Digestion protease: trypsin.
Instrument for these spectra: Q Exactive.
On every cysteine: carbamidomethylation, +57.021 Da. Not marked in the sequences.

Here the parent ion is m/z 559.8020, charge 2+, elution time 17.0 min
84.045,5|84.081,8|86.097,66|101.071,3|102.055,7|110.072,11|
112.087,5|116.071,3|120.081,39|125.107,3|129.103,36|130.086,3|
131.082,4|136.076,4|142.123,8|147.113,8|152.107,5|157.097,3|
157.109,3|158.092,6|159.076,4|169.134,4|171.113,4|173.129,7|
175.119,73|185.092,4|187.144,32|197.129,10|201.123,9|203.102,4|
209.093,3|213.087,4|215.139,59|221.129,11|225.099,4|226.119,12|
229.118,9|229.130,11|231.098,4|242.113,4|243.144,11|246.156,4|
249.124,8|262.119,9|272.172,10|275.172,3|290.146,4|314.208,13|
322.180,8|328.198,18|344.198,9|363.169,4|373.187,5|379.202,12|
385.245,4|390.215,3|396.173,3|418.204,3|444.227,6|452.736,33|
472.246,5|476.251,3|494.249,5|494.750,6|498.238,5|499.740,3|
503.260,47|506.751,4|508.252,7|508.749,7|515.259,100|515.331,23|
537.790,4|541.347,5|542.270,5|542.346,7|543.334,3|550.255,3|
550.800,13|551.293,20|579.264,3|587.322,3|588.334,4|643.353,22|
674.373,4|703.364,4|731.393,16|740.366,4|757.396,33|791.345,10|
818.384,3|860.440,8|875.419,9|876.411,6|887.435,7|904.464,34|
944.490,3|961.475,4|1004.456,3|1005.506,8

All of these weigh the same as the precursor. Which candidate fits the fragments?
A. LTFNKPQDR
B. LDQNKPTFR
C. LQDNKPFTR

A; LTFNKPQDR. Matched ions (b and y): 15 for A, 6 for B and 4 for C.

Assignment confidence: 99%
Labelled peaks: y1 = 175.119; y2 = 290.146; y3 = 418.204; y4 = 515.259; y5 = 643.353; y5++ = 322.180; y6 = 757.396; y6++ = 379.202; y7 = 904.464; y7++ = 452.736; y8 = 1005.506; y8++ = 503.260; b2 = 215.139; b4 = 476.251; b8 = 944.490; y1-H2O = 157.109; y1-NH3 = 158.092; y6-NH3 = 740.366; y7-NH3 = 887.435; y7-NH3++ = 444.227; y8-NH3++ = 494.750; b2-H2O = 197.129; b3-H2O = 344.198; b5-NH3 = 587.322; a2 = 187.144; precursor-H2O++ = 550.800; precursor-NH3++ = 551.293; TF-CO internal = 221.129; PQ internal = 226.119; NK internal = 243.144; TF internal = 249.124; FN internal = 262.119; TFN internal = 363.169; FNK internal = 390.215; immonium Q-NH3 = 84.045; immonium K-NH3 = 84.081; immonium L/I = 86.097; immonium Q = 101.071; immonium R-NH3 = 112.087; immonium F = 120.081